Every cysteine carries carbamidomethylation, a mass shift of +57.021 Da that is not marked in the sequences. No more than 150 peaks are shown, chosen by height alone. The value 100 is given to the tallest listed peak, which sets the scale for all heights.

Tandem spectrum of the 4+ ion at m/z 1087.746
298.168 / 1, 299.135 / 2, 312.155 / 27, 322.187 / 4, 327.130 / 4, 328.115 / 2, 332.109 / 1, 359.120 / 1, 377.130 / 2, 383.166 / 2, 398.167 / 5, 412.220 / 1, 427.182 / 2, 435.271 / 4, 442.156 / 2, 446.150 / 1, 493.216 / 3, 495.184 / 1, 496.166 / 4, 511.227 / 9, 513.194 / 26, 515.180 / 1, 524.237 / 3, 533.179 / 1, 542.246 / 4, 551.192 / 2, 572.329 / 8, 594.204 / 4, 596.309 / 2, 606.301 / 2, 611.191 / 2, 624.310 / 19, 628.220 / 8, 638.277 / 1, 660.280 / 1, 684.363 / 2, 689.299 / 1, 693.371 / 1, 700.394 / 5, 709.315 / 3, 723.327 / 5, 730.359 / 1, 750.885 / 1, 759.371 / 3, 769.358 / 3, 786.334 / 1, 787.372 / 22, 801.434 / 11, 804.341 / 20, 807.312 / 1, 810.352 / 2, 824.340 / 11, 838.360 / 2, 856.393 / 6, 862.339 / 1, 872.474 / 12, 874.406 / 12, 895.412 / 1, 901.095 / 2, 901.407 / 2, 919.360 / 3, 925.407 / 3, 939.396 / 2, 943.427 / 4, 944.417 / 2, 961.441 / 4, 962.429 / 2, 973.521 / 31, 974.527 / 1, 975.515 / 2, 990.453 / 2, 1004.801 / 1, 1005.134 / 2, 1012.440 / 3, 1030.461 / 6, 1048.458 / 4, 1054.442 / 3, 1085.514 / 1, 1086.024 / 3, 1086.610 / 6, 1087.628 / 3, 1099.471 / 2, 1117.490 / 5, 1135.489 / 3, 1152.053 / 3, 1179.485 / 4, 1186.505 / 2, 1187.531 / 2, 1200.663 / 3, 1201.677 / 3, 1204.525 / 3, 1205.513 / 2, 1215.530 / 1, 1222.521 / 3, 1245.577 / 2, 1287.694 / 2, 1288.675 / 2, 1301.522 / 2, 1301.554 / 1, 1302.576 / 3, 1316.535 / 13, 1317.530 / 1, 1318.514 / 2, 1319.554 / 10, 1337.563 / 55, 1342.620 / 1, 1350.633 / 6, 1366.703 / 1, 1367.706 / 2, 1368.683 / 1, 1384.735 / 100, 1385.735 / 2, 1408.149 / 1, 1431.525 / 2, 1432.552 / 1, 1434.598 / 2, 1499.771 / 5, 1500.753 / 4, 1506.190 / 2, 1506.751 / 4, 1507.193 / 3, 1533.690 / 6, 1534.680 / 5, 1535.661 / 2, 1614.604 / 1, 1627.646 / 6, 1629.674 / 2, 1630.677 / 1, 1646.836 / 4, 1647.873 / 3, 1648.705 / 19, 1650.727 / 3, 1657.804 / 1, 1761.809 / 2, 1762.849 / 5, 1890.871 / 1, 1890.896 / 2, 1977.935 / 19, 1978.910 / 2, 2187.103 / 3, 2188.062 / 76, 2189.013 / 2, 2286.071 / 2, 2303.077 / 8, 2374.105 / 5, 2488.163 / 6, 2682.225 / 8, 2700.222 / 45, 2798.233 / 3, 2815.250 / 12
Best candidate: SAHSQLYSSSSSDPVDPDNADPISEDFDPSNITATQHLFR - very high, 99%
PTMs: none; Calculated mass: 4346.9476 Da; Share of listed intensity explained: 77%; Cleavages seen: 31 of 39; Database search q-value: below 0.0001; Protein match: CipC-like antibiotic response protein (SMACR_04397, A0A8S8ZT46); Protein positions: 11-50; Precursor neutral mass: 4346.955 Da; Stretches of unproven order: S1-S4, P17-D18, P22-I23, E25-D26, N31-I32, F39-R40
Assignments:
PSN internal: 299.135
DPV internal: 312.155
y2: 322.187
PDN internal: 327.130
DPD internal: 328.115
SED internal: 332.109
SSSD internal: 377.130
b4: 383.166
PDNA internal: 398.167
PSNI internal: 412.220
DPVD internal: 427.182
y3: 435.271
DPDN internal: 442.156
b5-H2O: 493.216
b5: 511.227
PDNAD internal: 513.194
PVDPD internal: 524.237
PISED internal: 542.246
y4: 572.329
b6-H2O: 606.301
b6: 624.310
PVDPDN internal: 638.277
b13-H2O 2+: 660.280
y12-NH3 2+: 684.363
y5: 700.394
b7-H2O: 769.358
b7: 787.372
y6: 801.434
b8-H2O: 856.393
y7: 872.474
b8: 874.406
b9-H2O: 943.427
b9-NH3: 944.417
b9: 961.441
y8: 973.521
y8 M+1: 974.527
b10-H2O: 1030.461
b10: 1048.458
y19-H2O 2+: 1085.514
y19-NH3 2+: 1086.024
b11-H2O: 1117.490
b11: 1135.489
y20 2+: 1152.053
y10: 1200.663
b12-H2O: 1204.525
b12-NH3: 1205.513
b12: 1222.521
y11: 1287.694
b13-H2O: 1319.554
b13: 1337.563
y24 2+: 1350.633
y12-H2O: 1366.703
y12-NH3: 1367.706
y12: 1384.735
y12 M+1: 1385.735
y25 2+: 1408.149
b14: 1434.598
y13: 1499.771
y27 2+: 1506.190
b15: 1533.690
y14: 1646.836
b16: 1648.705
y30 2+: 1650.727
y16: 1890.896
y17: 1977.935
y19: 2188.062
y20-NH3: 2286.071
y20: 2303.077
y21: 2374.105
y22: 2488.163
y24-H2O: 2682.225
y24: 2700.222
y25-NH3: 2798.233
y25: 2815.250

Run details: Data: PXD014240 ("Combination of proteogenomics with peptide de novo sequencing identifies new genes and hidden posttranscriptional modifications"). The sample originates from Sordaria macrospora. Digestion: trypsin.